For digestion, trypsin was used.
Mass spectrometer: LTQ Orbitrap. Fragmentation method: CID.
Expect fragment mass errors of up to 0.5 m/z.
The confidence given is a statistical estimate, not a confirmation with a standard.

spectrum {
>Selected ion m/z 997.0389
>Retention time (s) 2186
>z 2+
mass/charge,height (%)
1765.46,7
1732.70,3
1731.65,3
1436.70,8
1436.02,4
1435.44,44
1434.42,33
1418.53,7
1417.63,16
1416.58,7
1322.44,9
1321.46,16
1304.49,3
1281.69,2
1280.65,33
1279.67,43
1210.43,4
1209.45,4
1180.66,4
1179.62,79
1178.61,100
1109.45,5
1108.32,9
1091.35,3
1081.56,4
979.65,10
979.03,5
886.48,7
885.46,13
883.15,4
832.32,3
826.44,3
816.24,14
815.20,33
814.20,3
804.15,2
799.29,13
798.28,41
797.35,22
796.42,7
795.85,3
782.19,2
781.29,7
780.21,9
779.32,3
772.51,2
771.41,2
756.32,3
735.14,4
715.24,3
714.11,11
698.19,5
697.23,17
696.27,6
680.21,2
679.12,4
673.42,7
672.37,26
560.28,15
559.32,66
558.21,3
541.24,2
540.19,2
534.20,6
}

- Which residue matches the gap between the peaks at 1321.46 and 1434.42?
  The peaks are 112.96 apart, matching leucine or isoleucine (L/I) with residue mass 113.08.

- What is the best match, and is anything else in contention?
  DLNSQGVTPPVNVLPSLSR (prob. 0.99)

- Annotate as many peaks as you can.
  b5-H2O+ (540.19); b5+ (558.21); y5+ (559.32); y5+ iso1 (560.28); y6+ (672.37); y6+ iso1 (673.42); b7-H2O+ (696.27); b7-NH3+ (697.23); b7-NH3+ iso1 (698.19); b7+ (714.11); b7+ iso1 (715.24); y7+ (771.41); b8-H2O+ (797.35); b8-NH3+ (798.28); b8-NH3+ iso1 (799.29); b8+ (815.20); b8+ iso1 (816.24); y8+ (885.46); y8+ iso1 (886.48); y10+ (1081.56); b11-NH3+ (1091.35); b11+ (1108.32); b11+ iso1 (1109.45); y11+ (1178.61); y11+ iso1 (1179.62); y12+ (1279.67); y12+ iso1 (1280.65); b13-NH3+ (1304.49); b13+ (1321.46); b13+ iso1 (1322.44); b14-H2O+ (1416.58); b14-NH3+ or y14-H2O+ (1417.63); b14+ (1434.42); y14+ (1435.44); b17+ (1731.65); b17+ iso1 (1732.70)